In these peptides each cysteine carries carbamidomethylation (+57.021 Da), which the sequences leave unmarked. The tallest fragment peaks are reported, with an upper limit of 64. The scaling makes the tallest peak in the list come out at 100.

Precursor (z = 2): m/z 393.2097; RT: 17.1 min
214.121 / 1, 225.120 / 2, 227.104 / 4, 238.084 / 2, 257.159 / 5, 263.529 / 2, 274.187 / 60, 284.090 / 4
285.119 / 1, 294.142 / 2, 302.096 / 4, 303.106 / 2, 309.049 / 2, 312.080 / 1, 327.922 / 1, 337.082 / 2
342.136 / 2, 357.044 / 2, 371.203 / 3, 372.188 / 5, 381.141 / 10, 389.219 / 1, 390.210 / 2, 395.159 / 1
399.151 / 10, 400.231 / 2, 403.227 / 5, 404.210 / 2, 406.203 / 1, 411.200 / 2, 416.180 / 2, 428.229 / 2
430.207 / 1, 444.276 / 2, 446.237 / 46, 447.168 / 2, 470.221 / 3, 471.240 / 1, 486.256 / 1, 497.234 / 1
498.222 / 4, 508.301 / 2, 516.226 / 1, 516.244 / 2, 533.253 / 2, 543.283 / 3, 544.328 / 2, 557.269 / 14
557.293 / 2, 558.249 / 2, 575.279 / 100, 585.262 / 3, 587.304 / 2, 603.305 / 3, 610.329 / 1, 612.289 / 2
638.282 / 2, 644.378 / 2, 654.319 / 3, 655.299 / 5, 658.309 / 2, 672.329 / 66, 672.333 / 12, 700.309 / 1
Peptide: LPEGDVR (confident, 99%)
PTMs: none | Elemental formula: C33H56N10O12 | Calculated mass: 784.4079 Da | Mass error: -3.9 ppm | Taxon: Caulobacter vibrioides | Order not fixed by the main ion series: V6-R7
Assigned peaks:
274.187 → y2
389.219 → y3
446.237 → y4
575.279 → y5
672.333 → y6
257.159 → y2-NH3
371.203 → y3-H2O
372.188 → y3-NH3
428.229 → y4-H2O
557.269 → y5-H2O
558.249 → y5-NH3
654.319 → y6-H2O
655.299 → y6-NH3
227.104 → int PE
399.151 → int PEGD
498.222 → int PEGDV

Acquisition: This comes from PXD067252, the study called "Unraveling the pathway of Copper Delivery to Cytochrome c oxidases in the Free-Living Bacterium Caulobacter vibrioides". Biological source: Caulobacter vibrioides NA1000. Digestion enzyme: trypsin. The instrument used was timsTOF Pro.